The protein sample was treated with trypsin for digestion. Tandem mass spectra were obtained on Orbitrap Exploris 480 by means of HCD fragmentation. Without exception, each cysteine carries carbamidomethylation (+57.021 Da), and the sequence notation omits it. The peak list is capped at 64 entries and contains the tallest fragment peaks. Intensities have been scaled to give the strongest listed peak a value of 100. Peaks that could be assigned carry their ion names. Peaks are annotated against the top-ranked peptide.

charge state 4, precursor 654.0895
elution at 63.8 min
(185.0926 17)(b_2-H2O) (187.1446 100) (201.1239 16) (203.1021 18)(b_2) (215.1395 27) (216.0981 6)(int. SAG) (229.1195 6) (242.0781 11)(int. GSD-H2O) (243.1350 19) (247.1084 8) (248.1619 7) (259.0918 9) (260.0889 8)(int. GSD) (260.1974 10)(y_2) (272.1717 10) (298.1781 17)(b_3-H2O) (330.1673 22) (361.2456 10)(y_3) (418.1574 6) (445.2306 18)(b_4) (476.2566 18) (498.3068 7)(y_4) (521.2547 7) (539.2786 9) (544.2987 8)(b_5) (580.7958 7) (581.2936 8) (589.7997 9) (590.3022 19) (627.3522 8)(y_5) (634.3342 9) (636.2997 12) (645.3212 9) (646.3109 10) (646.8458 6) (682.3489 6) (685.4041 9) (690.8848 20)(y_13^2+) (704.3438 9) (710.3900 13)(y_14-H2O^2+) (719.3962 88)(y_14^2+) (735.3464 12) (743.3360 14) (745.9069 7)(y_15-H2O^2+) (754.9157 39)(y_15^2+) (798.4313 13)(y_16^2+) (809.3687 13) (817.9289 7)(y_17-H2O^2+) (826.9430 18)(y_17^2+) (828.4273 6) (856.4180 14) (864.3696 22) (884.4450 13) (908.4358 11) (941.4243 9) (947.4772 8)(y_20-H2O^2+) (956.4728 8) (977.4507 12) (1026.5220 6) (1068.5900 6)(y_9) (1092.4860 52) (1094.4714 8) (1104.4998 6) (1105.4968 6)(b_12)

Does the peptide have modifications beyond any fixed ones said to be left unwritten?
No.

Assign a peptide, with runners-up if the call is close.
{"TTLEVSAGSDGSAGAGALAVRDEHTLK": "90%"}

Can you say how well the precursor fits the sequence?
Calculated m/z 654.0833 implies an error of +9.4 ppm.